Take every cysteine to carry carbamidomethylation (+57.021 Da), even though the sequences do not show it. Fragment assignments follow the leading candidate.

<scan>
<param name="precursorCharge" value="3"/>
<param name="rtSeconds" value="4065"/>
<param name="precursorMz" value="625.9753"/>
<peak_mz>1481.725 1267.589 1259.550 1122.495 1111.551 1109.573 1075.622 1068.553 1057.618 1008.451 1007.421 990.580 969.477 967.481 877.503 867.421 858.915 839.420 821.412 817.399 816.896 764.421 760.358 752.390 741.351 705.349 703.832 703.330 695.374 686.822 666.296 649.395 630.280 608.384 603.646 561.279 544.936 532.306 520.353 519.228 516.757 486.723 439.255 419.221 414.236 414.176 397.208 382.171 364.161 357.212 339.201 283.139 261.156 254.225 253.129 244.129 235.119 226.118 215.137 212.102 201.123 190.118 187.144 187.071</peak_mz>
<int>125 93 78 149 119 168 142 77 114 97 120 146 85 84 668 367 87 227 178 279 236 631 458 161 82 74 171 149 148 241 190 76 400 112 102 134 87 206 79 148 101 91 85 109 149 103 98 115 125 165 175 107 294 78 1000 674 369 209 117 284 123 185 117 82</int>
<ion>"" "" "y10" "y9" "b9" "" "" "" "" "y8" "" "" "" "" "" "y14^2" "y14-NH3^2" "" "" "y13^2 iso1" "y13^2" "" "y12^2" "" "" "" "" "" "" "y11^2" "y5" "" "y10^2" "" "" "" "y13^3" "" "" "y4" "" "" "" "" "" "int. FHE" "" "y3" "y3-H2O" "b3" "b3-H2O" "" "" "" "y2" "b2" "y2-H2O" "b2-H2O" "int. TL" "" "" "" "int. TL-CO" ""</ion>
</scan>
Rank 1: (+43.01)-VTLFLHNNEVFHEPH (secure, 99%)
Modifications: carbamylation on the N-terminus | Chemical formula: C86H122N24O24 | Calculated mass: 1874.9064 Da | Matched intensity: 50% | Protein match: Multifunctional procollagen lysine hydroxylase and glycosyltransferase LH3 (PLOD3, O60568) | Measured neutral mass: 1874.904 Da | Order not fixed by the main ion series: N8-E9, P14-H15

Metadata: The biological source of the sample is Homo sapiens. Sample details: strain: BT-474; material: cultured breast cancer cells; extract: full proteome, hydrophilic strong anion exchange fractionation; fraction: 22. Spectra were acquired by HCD fragmentation.